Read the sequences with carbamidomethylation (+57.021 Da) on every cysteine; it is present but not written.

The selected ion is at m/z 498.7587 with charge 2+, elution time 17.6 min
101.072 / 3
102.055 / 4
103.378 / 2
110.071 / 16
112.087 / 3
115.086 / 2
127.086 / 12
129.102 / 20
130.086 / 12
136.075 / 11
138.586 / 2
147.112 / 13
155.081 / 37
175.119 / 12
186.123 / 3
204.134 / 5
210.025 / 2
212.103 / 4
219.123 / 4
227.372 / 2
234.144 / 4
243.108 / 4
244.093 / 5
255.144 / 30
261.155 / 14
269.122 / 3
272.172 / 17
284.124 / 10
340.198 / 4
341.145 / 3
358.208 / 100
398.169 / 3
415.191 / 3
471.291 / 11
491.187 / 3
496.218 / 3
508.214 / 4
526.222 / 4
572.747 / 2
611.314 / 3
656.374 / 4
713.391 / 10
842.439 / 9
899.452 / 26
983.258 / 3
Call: PGEGGQLPGGK, near certain
Mods: none; Theoretical neutral mass: 995.5036 Da; Precursor mass error: -0.8 ppm; Cleavages seen: 10 of 10; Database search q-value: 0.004
Assignments: {"101.072": "immonium Q", "102.055": "immonium E", "127.086": "a2", "129.102": "y1-H2O", "130.086": "y1-NH3", "147.112": "y1", "155.081": "b2", "186.123": "y2-H2O", "204.134": "y2", "212.103": "int PGG", "243.108": "int GGQ", "244.093": "int GEG", "261.155": "y3", "284.124": "b3", "340.198": "y4-H2O", "341.145": "b4", "358.208": "y4", "398.169": "b5", "471.291": "y5", "508.214": "b6-H2O", "526.222": "b6", "656.374": "y7", "713.391": "y8", "842.439": "y9", "899.452": "y10"}

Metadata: Digestion was done with trypsin. Data were collected on Q Exactive.